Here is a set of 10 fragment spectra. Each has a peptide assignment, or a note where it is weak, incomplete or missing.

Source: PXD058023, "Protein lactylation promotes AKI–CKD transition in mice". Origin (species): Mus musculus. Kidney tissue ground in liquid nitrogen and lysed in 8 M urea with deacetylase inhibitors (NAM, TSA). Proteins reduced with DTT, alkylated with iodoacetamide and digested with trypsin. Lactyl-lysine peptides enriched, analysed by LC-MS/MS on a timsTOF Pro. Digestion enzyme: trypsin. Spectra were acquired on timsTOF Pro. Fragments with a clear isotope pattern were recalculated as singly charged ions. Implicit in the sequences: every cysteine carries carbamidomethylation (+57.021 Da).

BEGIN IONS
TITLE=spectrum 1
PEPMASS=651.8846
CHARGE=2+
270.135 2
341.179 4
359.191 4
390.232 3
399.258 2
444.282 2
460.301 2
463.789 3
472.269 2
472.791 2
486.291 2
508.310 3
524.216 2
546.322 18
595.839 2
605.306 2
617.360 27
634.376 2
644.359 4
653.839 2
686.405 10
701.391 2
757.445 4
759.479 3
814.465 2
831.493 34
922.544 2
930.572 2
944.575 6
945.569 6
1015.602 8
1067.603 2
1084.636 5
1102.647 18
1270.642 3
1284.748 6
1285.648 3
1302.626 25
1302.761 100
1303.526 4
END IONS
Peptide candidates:
- LSSALK[hydroxyisobutyryl]AGVTAAK (90%)
Precursor error: -0.6 ppm
Protein: Carnitine O-palmitoyltransferase 2, mitochondrial (Cpt2, P52825)
Location: 419-431
Fragment matches: b4-18 = 341.179 | b4 = 359.191 | y4 = 390.232 | internal-ALK[hydroxyisobutyryl] = 399.258 | a5 = 444.282 | y9-18(2+) = 463.789 | b5 = 472.269 | y9(2+) = 472.791 | internal-SALK[hydroxyisobutyryl] = 486.291 | y10(2+) = 508.310 | y6 = 546.322 | y7 = 617.360 | b6 = 686.405 | b7 = 757.445 | b8 = 814.465 | y8 = 831.493 | y9 = 944.575 | y10 = 1015.602 | b11-18 = 1067.603 | y11-18 = 1084.636 | y11 = 1102.647 | precursor = 1302.761

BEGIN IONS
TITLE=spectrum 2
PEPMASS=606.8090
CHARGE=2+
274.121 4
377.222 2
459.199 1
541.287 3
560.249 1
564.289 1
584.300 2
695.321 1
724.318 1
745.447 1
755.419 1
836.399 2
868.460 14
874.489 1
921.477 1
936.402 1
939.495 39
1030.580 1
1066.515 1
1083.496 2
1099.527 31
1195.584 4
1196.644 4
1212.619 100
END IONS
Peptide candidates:
- ICANK[hydroxyisobutyryl]YMVK (85%)
- none of these (15%)
Precursor error: -0.7 ppm
Fragment matches: b2 = 274.121 | y3 = 377.222 | b4 = 459.199 | internal-CANK[hydroxyisobutyryl] = 560.249 | b6 = 836.399 | y6 = 868.460 | y7 = 939.495 | b8 = 1066.515 | y8 = 1099.527 | precursor = 1212.619

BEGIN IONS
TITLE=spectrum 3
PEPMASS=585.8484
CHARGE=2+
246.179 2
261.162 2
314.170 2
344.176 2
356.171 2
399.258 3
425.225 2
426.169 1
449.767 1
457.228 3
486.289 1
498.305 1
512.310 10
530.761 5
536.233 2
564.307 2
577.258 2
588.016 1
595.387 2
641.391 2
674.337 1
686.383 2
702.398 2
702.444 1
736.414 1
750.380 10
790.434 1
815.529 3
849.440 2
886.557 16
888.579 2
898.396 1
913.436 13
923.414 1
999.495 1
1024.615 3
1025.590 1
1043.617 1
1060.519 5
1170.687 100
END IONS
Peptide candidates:
- FHALK[hydroxyisobutyryl]EIVK (65%)
- FHALKEIVK[hydroxyisobutyryl] (20%)
Protein: Rho GTPase-activating protein 5 (Arhgap5, P97393)
Location: 1368-1376
Fragment matches for the leading candidate: y2 = 246.179 | b3 = 356.171 | y6-18(2+) = 399.258 | y8(2+) = 512.310 | y5 = 702.444 | y6 = 815.529 | y7 = 886.557 | precursor = 1170.687

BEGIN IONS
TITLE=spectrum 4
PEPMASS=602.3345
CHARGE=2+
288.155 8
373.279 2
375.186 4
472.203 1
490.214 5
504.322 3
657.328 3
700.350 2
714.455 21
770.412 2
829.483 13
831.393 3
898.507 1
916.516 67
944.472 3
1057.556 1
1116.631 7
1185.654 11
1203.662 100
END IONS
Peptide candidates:
- SK[Lactyl]SDPIMLLK (85%)
- none of these (15%)
Precursor error: -3.0 ppm
Protein: Pyruvate dehydrogenase E1 component subunit alpha, somatic form, mitochondrial (Pdha1, P35486)
Location: 312-321
Fragment matches: b2 = 288.155 | y3 = 373.279 | b3 = 375.186 | b4-18 = 472.203 | b4 = 490.214 | y4 = 504.322 | b6 = 700.350 | y6 = 714.455 | y7 = 829.483 | b7 = 831.393 | y8-18 = 898.507 | y8 = 916.516 | b8 = 944.472 | b9 = 1057.556 | y9 = 1116.631 | precursor = 1203.662

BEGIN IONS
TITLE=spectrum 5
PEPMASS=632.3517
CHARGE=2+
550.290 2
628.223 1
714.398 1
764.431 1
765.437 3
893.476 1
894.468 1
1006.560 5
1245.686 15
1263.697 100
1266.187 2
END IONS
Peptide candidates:
- EKLEK[hydroxyisobutyryl]FQQK (40%)
- none of these (60%)
Fragment matches: y4 = 550.290 | b5 = 714.398 | y5 = 764.431 | y6 = 893.476 | y7 = 1006.560 | precursor = 1263.697

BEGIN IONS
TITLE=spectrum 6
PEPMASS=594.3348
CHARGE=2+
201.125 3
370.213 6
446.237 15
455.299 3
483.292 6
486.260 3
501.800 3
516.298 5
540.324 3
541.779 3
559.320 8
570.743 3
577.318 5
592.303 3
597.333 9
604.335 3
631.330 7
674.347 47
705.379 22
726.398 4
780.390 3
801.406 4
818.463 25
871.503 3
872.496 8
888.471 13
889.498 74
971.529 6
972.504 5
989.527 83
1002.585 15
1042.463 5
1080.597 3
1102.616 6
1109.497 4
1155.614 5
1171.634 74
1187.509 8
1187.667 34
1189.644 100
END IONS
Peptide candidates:
- NAIAITNK[hydroxyisobutyryl]EK (60%)
- NAIAITNKEK[hydroxyisobutyryl] (30%)
Protein: Stromal membrane-associated protein 1 (Smap1, Q91VZ6)
Location: 132-141
Fragment matches for the leading candidate: b4 = 370.213 | a5 = 455.299 | b5 = 483.292 | y8(2+) = 501.800 | y4 = 604.335 | y5 = 705.379 | y6 = 818.463 | y7 = 889.498 | y8 = 1002.585 | precursor = 1187.667

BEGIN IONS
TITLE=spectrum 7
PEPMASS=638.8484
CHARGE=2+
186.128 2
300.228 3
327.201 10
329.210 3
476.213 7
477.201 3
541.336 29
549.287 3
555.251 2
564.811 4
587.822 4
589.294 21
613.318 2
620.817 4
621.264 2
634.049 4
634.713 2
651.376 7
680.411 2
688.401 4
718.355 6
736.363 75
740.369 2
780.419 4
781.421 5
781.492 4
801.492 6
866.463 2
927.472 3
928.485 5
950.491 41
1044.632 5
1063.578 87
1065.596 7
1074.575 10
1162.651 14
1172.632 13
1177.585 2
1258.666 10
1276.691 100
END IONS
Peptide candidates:
- NVLK[hydroxyisobutyryl]FLDEGR (90%)
Precursor error: -0.0 ppm
Protein: Diamine oxidase [copper-containing] (Aoc1, Q8JZQ5)
Location: 81-90
Fragment matches: b3 = 327.201 | y4 = 476.213 | b4 = 541.336 | y5 = 589.294 | b5 = 688.401 | y6-18 = 718.355 | y6 = 736.363 | b6 = 801.492 | y7 = 950.491 | y8 = 1063.578 | y9 = 1162.651 | precursor = 1276.691

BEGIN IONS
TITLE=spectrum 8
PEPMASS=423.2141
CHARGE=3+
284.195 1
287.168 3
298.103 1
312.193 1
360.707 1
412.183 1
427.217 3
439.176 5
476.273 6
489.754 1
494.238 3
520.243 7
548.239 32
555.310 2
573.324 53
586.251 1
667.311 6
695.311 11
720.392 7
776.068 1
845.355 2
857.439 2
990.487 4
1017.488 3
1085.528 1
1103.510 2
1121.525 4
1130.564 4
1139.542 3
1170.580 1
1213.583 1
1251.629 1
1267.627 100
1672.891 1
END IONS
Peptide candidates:
- HICHFPK[hydroxyisobutyryl]DK (90%)
Precursor error: +2.0 ppm
Protein: Dipeptidyl peptidase 4 (Dpp4, P28843)
Location: 377-385
Fragment matches: internal-PK[hydroxyisobutyryl]-28 = 284.195 | y4(2+) = 287.168 | internal-PK[hydroxyisobutyryl] = 312.193 | internal-PK[hydroxyisobutyryl]D = 427.217 | y3 = 476.273 | a4 = 520.243 | b4 = 548.239 | y4-18 = 555.310 | y4 = 573.324 | a5 = 667.311 | b5 = 695.311 | y5 = 720.392 | y6 = 857.439 | y7 = 1017.488 | b8-18 = 1103.510 | b8 = 1121.525 | y8 = 1130.564 | precursor = 1267.627

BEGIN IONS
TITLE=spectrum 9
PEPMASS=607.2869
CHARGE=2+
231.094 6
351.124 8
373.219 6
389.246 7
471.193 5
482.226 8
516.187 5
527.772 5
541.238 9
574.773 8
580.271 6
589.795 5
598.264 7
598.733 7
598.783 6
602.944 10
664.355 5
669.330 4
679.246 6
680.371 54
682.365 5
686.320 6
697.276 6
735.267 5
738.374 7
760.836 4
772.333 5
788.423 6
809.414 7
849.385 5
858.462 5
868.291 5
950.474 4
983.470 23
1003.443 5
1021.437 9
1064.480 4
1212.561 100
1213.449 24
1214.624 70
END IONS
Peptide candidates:
- ETSSEYQK[hydroxyisobutyryl]R (90%)
Precursor error: -2.5 ppm
Protein: Histamine N-methyltransferase (Hnmt, Q91VF2)
Location: 118-126
Fragment matches: b2 = 231.094 | y2 = 389.246 | b5-18 = 516.187 | precursor-17(2+) = 598.783 | b6-18 = 679.246 | y4 = 680.371 | b6 = 697.276 | y5 = 809.414 | y7 = 983.470 | b8-18 = 1021.437

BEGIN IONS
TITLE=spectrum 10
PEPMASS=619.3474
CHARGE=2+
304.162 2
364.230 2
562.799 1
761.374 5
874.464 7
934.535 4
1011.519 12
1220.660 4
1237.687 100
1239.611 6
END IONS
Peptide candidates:
- ILHIK[hydroxyisobutyryl]QDER (85%)
- none of these (15%)
Precursor error: -1.9 ppm
Fragment matches: y2 = 304.162 | b3 = 364.230 | y8(2+) = 562.799 | y5 = 761.374 | y6 = 874.464 | b7 = 934.535 | y7 = 1011.519 | precursor = 1237.687